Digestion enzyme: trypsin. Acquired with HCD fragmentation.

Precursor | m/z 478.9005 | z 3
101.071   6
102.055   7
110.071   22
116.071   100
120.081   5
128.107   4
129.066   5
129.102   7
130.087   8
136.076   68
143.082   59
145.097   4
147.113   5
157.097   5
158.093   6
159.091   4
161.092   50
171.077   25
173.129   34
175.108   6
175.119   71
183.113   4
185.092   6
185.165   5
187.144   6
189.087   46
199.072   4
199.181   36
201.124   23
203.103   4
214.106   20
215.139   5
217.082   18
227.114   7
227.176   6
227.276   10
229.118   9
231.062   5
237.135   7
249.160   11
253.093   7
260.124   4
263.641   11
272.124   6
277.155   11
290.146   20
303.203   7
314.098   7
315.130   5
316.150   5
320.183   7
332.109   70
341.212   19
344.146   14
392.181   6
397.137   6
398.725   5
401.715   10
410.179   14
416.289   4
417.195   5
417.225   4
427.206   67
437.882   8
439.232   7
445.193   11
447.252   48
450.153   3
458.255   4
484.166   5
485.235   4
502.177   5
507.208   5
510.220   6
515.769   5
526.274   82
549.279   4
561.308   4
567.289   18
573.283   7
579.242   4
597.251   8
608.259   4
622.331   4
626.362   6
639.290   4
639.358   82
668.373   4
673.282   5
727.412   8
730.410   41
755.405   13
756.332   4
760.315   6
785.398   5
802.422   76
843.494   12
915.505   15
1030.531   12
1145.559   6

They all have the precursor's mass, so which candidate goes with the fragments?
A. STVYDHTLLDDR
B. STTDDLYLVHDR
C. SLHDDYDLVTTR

B, STTDDLYLVHDR. Matching the b and y ions to the spectrum gives 7 for A, 16 for B and 2 for C.

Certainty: 0.99
Labelled peaks: 110.071 -> imm H, 136.076 -> imm Y, 158.093 -> y1-NH3, 161.092 -> a2, 171.077 -> b2-H2O, 175.108 -> internal TT-CO, 175.119 -> y1, 185.092 -> internal TT-H2O, 189.087 -> b2, 199.072 -> internal TD-H2O, 201.124 -> internal DL-CO, 203.103 -> internal TT, 214.106 -> y3^2, 217.082 -> internal TD, 229.118 -> internal DL, 231.062 -> internal DD, 237.135 -> internal VH, 249.160 -> internal LY-CO, 253.093 -> internal HD, 263.641 -> y4^2, 272.124 -> b3-H2O, 277.155 -> internal LY, 290.146 -> y2, 314.098 -> internal TDD-H2O, 320.183 -> y5^2, 332.109 -> internal TDD, 344.146 -> internal DDL, 392.181 -> internal DLY, 401.715 -> y6^2, 410.179 -> y3-NH3, 427.206 -> y3, 445.193 -> internal TDDL, 458.255 -> y7^2, 502.177 -> b5-H2O, 507.208 -> internal DDLY, 515.769 -> y8^2, 526.274 -> y4, 573.283 -> b10^2, 622.331 -> y5-NH3, 639.358 -> y5, 785.398 -> y6-NH3, 802.422 -> y6, 915.505 -> y7, 1030.531 -> y8
Further peaks fit a co-eluting peptide: IIGEQLGVK (2+), giving 147.113 -> y1, 227.176 -> b2, 303.203 -> y3, 416.289 -> y4, 730.410 -> y7, 843.494 -> y8